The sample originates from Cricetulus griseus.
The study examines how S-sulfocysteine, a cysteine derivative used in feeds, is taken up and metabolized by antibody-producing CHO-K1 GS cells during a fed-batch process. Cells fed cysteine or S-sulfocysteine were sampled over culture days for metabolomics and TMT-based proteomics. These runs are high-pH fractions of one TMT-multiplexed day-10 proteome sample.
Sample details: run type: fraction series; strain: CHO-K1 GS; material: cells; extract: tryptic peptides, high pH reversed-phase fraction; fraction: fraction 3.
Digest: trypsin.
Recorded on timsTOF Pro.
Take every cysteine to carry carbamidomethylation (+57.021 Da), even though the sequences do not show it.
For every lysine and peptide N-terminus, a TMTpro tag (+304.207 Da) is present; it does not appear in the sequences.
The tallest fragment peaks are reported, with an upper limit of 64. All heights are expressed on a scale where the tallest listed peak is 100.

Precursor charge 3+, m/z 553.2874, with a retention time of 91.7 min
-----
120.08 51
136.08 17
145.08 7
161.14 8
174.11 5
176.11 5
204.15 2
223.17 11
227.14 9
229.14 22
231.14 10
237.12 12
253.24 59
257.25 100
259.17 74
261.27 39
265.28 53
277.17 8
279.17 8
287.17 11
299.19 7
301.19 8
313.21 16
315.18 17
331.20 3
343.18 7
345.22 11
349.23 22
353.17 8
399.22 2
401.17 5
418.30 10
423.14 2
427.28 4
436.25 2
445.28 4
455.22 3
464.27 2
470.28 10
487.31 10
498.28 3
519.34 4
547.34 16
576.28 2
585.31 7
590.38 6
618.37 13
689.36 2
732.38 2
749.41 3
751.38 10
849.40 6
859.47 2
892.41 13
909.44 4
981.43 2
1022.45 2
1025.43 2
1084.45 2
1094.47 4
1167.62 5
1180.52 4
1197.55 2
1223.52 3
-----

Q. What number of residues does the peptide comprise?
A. 11 residues.

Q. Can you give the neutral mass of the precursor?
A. It comes to 1656.840 Da, via (m/z − 1.00728) × 3.

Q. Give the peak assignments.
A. y4+ = 487.31; y7++ = 455.22; b1+ = 418.30; b2+ = 547.34; b3+ = 618.37; b4+ = 749.41; b5+ = 909.44; y2-H2O+ = 313.21; y4-NH3+ = 470.28; y5-NH3+ = 585.31; y6-NH3+ = 732.38; y7-NH3+ = 892.41; y8-H2O+ = 1022.45; y9-NH3+ = 1094.47; y10-NH3+ = 1223.52; a2+ = 519.34; a3+ = 590.38; imm. F = 120.08

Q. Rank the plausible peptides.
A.
* LEAMCFDGVRR - confident

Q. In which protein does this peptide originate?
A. Eukaryotic translation initiation factor 4C (LOC100758579, G3HTM9), residues 47 to 57.

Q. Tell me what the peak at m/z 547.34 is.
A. Identity of m/z 547.34: b2+ - the first 2 residues (LE), charge 1+.

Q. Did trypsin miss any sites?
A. Missed cleavage count: 1; located after R10.